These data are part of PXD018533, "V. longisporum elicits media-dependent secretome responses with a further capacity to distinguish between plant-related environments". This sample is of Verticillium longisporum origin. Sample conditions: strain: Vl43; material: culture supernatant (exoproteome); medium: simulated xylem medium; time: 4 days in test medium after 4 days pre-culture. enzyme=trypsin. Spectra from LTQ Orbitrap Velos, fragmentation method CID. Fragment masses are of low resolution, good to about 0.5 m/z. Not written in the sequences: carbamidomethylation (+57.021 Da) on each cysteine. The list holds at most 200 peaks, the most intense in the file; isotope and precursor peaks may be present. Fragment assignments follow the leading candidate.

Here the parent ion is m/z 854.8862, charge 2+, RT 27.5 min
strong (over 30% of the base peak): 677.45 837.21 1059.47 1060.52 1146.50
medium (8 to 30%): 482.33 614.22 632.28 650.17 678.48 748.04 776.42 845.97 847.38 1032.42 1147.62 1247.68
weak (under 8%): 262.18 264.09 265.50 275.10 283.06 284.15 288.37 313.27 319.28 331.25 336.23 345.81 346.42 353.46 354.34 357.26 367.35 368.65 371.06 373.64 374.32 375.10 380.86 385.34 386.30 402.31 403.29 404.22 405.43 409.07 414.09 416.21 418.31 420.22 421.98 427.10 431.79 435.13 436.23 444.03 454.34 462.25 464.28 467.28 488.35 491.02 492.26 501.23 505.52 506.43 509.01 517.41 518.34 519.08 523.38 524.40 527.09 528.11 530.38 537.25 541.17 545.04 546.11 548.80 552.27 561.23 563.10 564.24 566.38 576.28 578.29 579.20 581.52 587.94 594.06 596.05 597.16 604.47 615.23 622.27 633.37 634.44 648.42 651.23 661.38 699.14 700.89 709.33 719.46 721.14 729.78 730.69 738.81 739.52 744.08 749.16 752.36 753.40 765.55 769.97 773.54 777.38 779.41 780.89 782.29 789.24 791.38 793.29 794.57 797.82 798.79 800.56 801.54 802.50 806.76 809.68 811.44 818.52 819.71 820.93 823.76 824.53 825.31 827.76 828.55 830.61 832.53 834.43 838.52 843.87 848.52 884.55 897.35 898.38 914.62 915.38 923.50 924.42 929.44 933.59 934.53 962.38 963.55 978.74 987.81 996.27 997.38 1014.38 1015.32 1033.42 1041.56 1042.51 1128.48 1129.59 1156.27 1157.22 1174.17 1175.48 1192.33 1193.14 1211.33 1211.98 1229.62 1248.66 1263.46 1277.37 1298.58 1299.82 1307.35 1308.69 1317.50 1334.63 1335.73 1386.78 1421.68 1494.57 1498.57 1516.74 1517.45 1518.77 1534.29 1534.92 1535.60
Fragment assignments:
m/z 357.26: b3-H2O
m/z 402.31: y3
m/z 403.29: y3 isotope
m/z 517.41: y4
m/z 518.34: y4 isotope
m/z 563.10: b5
m/z 564.24: b5 isotope
m/z 632.28: b6-H2O
m/z 633.37: b6-H2O isotope
m/z 650.17: b6
m/z 651.23: b6 isotope
m/z 677.45: y5
m/z 678.48: y5 isotope
m/z 748.04: y13 2+
m/z 776.42: y6
m/z 777.38: y6 isotope
m/z 845.97: prec-H2O 2+
m/z 847.38: y7
m/z 848.52: y7 isotope
m/z 915.38: b9-H2O
m/z 962.38: y8
m/z 963.55: y8 isotope
m/z 1014.38: b10-H2O
m/z 1015.32: b10-H2O isotope
m/z 1032.42: b10
m/z 1033.42: b10 isotope
m/z 1041.56: y9-H2O
m/z 1042.51: y9-H2O isotope
m/z 1059.47: y9
m/z 1060.52: y9 isotope
m/z 1146.50: y10
m/z 1147.62: y10 isotope
m/z 1247.68: y11
m/z 1248.66: y11 isotope
m/z 1334.63: y12
m/z 1335.73: y12 isotope
m/z 1494.57: y13
First choice: LTCSTSPDAVCDNIR, very strong, 99%
Cleavages seen: 11 of 14
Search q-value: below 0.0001